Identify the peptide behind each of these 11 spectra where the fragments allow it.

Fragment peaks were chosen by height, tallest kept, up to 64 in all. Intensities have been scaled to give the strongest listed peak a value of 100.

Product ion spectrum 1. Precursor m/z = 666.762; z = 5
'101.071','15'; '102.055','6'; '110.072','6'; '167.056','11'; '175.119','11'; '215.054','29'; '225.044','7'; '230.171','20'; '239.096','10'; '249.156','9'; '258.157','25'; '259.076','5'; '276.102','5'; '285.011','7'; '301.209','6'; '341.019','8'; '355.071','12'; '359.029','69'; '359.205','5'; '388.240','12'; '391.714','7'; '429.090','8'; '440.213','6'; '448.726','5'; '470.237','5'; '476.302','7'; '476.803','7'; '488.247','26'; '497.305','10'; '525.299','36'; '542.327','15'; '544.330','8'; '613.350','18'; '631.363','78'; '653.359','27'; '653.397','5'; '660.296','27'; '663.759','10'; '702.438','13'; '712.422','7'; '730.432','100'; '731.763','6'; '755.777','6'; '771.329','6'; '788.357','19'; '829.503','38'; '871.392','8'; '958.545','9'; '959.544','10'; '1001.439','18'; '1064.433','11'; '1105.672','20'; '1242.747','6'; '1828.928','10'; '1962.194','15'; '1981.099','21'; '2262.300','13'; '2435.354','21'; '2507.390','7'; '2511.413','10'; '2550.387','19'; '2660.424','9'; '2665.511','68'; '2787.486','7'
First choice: [TMT6plex]-ASHQQN[Deamidated]GDAGGDAK[TMT6plex]VELSPGPPK[TMT6plex]PAGR - 90%
Assignments:
Imm-Q: 101.071
Imm-E: 102.055
Imm-H: 110.072
y1: 175.119
cleaved tag: 230.171
b1: 301.209
b2: 388.240
b6-NH3++: 440.213
b6++: 448.726
y7++: 476.302
y7++ iso1: 476.803
a3: 497.305
b3: 525.299
b4: 653.359
y11++: 653.397
y9: 1105.672
y15: 1962.194
y19: 2262.300
y23-NH3: 2660.424
y24-H2O: 2787.486

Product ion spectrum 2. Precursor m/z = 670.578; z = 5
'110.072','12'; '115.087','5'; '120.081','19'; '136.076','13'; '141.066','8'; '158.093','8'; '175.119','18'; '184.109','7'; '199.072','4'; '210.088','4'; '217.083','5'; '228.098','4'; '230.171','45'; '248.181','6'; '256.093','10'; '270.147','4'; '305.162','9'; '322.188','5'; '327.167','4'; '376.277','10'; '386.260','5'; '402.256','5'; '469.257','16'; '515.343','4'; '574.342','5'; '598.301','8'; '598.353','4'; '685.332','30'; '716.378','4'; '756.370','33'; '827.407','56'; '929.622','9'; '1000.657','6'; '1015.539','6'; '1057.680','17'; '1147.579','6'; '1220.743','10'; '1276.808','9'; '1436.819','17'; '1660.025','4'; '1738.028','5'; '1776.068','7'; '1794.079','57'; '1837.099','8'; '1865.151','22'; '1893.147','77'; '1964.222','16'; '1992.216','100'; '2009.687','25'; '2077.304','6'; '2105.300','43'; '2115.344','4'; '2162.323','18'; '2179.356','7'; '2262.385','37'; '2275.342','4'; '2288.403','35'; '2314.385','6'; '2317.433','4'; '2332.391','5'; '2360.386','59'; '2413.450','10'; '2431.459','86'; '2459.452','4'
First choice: [TMT6plex]-QATEGPC[Carbamidomethyl]NM[Oxidation]PK[TMT6plex]PGVFDLINK[TMT6plex]AK[TMT6plex] picked at isotope +1 - 35% / something unlisted - 65%
Assignments:
Imm-F: 120.081
cleaved tag: 230.171
y1: 376.277
b5: 716.378
y13++: 1057.680
y11: 1660.025

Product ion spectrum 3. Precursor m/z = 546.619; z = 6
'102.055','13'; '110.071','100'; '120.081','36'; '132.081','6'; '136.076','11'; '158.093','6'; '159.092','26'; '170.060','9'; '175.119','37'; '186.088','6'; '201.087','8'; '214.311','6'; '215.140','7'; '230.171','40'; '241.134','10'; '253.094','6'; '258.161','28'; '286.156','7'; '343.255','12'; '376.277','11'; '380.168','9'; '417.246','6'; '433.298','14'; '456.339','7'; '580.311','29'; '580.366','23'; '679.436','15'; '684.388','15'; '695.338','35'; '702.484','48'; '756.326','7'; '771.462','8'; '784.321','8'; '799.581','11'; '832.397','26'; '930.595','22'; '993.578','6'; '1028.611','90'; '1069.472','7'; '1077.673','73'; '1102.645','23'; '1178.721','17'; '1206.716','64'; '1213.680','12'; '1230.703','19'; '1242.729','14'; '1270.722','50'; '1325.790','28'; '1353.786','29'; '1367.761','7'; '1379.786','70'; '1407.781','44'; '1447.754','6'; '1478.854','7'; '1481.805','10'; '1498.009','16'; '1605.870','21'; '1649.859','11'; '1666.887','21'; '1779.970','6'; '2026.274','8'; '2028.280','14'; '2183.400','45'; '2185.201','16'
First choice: WVGGQHPC[Carbamidomethyl]FIIAEIGQNHQGDLDVAK[TMT6plex]R - 90%
Assignments:
Imm-E: 102.055
Imm-H: 110.071
Imm-F: 120.081
y1-NH3: 158.093
Imm-W: 159.092
y1: 175.119
cleaved tag: 230.171
a2: 258.161
b2: 286.156
internal QNH: 380.168
y10++: 684.388
y4: 702.484
y6: 930.595
b9: 1069.472
y8: 1102.645
y9-NH3: 1213.680
y9: 1230.703
y10: 1367.761
y11: 1481.805
y13-NH3: 1649.859
y13: 1666.887
y14: 1779.970

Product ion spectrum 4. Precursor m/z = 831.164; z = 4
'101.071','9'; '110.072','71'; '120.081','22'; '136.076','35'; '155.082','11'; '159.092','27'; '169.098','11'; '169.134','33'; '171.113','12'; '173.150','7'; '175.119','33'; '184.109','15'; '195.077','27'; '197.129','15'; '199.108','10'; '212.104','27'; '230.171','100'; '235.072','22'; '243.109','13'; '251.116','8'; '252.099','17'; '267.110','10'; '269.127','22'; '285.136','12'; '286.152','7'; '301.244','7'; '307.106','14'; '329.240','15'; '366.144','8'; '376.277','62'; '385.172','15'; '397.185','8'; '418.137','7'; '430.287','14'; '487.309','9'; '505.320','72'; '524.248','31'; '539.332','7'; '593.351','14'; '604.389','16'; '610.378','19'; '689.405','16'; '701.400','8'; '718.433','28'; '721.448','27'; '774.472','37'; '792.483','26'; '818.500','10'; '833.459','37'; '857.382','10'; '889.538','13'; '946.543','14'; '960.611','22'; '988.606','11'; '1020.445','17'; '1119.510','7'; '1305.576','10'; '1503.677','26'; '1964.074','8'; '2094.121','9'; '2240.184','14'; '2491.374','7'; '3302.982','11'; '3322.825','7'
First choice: NPGNQAAYEHFETMK[TMT6plex]NQWIDNVEK[TMT6plex] - 90%
Assignments:
Imm-Q: 101.071
Imm-H: 110.072
Imm-F: 120.081
Imm-Y: 136.076
internal PG: 155.082
Imm-W: 159.092
a2: 184.109
b2-NH3: 195.077
b2: 212.104
cleaved tag: 230.171
internal NQ: 243.109
b3-H2O: 251.116
b3-NH3: 252.099
internal EH: 267.110
b3: 269.127
internal HF: 285.136
b4-NH3: 366.144
y1: 376.277
internal PGNQ: 397.185
y2-H2O: 487.309
y2: 505.320
y3: 604.389
y4-NH3: 701.400
y4: 718.433
y5: 833.459
y6: 946.543
y12: 1964.074
y14: 2240.184

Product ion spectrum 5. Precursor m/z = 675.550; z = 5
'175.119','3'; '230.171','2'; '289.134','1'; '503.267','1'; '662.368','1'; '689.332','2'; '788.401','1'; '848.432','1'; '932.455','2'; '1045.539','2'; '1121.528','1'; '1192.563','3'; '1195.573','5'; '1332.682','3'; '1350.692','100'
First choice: TYEEGLK[TMT6plex]HEANNPQLK[TMT6plex]EGLQNM[Oxidation]EAR - 55% / TYEEGLK[TMT6plex]HEANNP[Oxidation]QLK[TMT6plex]EGLQNMEAR - 5% / something unlisted - 40%
Assignments, assuming the first:
y1: 175.119
cleaved tag: 230.171
y19-NH3++: 1332.682

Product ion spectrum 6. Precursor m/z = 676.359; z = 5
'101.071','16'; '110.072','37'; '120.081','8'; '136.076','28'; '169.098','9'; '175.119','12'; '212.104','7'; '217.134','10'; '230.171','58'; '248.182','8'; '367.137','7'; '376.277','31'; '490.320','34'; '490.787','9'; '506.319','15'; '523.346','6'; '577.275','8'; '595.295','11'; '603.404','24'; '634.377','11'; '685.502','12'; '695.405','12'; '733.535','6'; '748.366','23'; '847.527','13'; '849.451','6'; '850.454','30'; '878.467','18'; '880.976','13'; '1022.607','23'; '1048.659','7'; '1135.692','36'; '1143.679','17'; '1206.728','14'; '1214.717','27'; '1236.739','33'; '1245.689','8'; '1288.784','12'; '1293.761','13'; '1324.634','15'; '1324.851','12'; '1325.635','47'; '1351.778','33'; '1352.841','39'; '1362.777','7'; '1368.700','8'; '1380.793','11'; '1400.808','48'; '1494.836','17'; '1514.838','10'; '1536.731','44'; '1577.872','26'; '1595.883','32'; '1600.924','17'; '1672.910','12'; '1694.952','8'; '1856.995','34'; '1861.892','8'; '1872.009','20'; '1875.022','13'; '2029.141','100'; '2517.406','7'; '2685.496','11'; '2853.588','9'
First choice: [TMT6plex]-MYSHPLHNDPNLETVYTLC[Carbamidomethyl]EK[TMT6plex]K[TMT6plex] picked at isotope +1 - 90%
Assignments:
Imm-H: 110.072
Imm-Y: 136.076
cleaved tag: 230.171
y1: 376.277
y2: 733.535
b4: 748.366
y4: 1022.607
y5: 1135.692
y6: 1236.739
b9: 1324.634
b9 iso1: 1325.635
b14-NH3: 1861.892

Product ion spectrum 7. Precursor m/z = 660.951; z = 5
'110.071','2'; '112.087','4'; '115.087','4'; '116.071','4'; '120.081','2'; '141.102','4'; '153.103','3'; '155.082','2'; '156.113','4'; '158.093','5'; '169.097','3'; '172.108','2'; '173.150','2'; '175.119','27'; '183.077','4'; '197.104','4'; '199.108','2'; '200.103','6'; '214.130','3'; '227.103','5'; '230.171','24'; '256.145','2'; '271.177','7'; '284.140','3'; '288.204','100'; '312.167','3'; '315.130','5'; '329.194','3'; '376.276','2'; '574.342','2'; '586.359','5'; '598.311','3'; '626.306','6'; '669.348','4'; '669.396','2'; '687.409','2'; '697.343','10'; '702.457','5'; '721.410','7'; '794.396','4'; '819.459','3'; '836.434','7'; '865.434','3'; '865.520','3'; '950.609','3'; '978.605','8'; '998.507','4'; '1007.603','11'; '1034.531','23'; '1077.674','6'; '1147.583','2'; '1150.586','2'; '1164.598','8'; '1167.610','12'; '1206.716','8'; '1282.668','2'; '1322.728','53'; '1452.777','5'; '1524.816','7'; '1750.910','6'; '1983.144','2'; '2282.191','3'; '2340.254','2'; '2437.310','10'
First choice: GRPWEAPAPMK[TMT6plex]TPEAGLAGRPSPWTTPGR - 90%
Assignments:
Imm-R-NH3: 112.087
y1-NH3: 158.093
y1: 175.119
b2-NH3: 197.104
b2: 214.130
cleaved tag: 230.171
y3-NH3: 312.167
y3: 329.194
a5: 598.311
b5: 626.306
a6: 669.348
b6: 697.343
b7: 794.396
b8: 865.434
y9: 998.507
y12: 1282.668
y14: 1452.777

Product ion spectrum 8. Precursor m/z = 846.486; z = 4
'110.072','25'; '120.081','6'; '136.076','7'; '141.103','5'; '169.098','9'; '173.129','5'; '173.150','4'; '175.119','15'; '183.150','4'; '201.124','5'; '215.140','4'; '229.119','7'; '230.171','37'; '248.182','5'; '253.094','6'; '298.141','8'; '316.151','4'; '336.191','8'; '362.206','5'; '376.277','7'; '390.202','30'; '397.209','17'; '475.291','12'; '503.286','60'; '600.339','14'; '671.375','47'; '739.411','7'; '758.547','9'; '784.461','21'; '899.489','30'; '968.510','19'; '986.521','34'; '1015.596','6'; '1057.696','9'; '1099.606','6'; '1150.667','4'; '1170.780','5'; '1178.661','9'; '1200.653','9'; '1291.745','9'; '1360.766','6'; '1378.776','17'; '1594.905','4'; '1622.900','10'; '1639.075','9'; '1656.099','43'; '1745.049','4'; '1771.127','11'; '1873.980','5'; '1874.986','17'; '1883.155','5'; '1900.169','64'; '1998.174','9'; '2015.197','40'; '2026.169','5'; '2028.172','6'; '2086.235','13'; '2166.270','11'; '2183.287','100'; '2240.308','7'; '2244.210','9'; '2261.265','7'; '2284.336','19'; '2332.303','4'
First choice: [TMT6plex]-C[Carbamidomethyl]IPALDSLTPAN[Deamidated]EDQK[TMT6plex]IGIEIIK[TMT6plex]R - 98%
Assignments:
internal PA-CO: 141.103
internal PA: 169.098
internal SL-CO: 173.129
y1: 175.119
internal SL: 201.124
internal LT: 215.140
internal LD: 229.119
cleaved tag: 230.171
internal LDS-H2O: 298.141
internal LDS: 316.151
a1: 362.206
b1: 390.202
internal PALD: 397.209
a2: 475.291
b2: 503.286
b3: 600.339
b4: 671.375
y4: 758.547
b5: 784.461
b6: 899.489
b7-H2O: 968.510
b7: 986.521
y7: 1057.696
b8: 1099.606
y8: 1170.780
b9: 1200.653
y10-NH3: 1639.075
y10: 1656.099
y11: 1771.127
y12-NH3: 1883.155
y12: 1900.169
y13-NH3: 1998.174
y13: 2015.197
y14: 2086.235
y15-NH3: 2166.270
y15: 2183.287
y16: 2284.336

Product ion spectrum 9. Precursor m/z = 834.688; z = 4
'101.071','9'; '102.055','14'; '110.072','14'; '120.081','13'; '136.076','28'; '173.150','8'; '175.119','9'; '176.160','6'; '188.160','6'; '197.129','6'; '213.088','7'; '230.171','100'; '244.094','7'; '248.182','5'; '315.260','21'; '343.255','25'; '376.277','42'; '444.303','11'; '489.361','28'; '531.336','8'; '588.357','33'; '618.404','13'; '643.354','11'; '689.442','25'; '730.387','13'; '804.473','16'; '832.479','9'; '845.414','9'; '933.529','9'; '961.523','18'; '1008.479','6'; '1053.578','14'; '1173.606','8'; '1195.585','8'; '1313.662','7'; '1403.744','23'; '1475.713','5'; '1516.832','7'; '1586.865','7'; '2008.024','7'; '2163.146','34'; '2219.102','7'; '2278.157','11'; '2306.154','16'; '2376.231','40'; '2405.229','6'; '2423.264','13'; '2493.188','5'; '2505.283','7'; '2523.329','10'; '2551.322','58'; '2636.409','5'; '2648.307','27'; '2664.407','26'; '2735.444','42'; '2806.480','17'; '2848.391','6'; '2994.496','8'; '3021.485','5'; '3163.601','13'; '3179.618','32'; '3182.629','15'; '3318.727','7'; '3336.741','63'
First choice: none found

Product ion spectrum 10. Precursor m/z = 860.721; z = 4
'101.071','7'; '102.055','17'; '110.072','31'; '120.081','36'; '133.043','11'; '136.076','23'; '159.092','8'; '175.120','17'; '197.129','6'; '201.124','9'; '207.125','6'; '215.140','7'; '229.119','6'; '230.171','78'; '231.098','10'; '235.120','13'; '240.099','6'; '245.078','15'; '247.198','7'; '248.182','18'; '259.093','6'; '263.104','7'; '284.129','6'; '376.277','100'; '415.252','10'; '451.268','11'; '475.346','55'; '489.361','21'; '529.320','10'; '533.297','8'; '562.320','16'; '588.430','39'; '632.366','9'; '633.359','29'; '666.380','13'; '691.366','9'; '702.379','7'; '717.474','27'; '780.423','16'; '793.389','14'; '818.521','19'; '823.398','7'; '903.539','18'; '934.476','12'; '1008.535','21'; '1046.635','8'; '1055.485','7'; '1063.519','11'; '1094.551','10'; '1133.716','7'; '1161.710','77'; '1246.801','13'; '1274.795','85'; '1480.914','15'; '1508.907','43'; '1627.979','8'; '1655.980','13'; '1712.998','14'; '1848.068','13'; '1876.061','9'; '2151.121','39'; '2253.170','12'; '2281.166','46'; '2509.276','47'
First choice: [TMT6plex]-TMSAALK[TMT6plex]IPHFGYC[Carbamidomethyl]DEIDLTELVK[TMT6plex] picked at isotope +1 - 99%
Assignments:
Imm-E: 102.055
Imm-H: 110.072
Imm-F: 120.081
Imm-C(cam): 133.043
Imm-Y: 136.076
internal LT-H2O: 197.129
internal ID-CO: 201.124
internal PH-CO: 207.125
internal LT: 215.140
internal ID: 229.119
cleaved tag: 230.171
internal TE: 231.098
internal PH: 235.120
internal DE: 245.078
y1: 376.277
y2: 475.346
y3: 588.430
b5: 691.366
y4: 717.474
y5: 818.521
y7: 1046.635
a7: 1133.716
b7: 1161.710
a8: 1246.801
b8: 1274.795
a10: 1480.914
b10: 1508.907
a11: 1627.979
b11: 1655.980
b12: 1712.998
a13: 1848.068
b13: 1876.061
b15: 2151.121

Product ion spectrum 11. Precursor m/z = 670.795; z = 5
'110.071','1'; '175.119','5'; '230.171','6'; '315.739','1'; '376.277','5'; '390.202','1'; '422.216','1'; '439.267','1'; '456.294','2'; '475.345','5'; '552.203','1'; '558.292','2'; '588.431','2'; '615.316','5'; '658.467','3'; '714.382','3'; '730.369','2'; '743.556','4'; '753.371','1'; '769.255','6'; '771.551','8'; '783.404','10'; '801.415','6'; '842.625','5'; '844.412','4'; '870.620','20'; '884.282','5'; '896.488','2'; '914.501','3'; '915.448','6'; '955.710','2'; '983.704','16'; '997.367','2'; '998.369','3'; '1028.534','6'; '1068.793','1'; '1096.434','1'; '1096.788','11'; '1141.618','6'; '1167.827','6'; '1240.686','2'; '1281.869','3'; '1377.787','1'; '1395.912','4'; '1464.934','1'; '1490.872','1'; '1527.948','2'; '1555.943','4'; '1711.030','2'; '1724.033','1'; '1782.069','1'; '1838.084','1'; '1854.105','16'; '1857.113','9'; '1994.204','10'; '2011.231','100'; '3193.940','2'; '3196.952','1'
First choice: LGGHGPSFPLK[TMT6plex]GITEQQK[TMT6plex]EGLEIVK[TMT6plex] - 90%
Assignments:
Imm-H: 110.071
cleaved tag: 230.171
y1: 376.277
b5: 422.216
y2: 475.345
y3: 588.431
b8: 753.371
b12: 1377.787
b13: 1490.872

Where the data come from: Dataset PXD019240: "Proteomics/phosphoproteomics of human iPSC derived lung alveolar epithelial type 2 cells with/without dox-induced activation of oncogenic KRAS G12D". Derived from Homo sapiens. Peptides were produced with trypsin as the protease. Acquisition instrument: Q Exactive HF-X. Note that fragments of known charge are reported as if singly charged.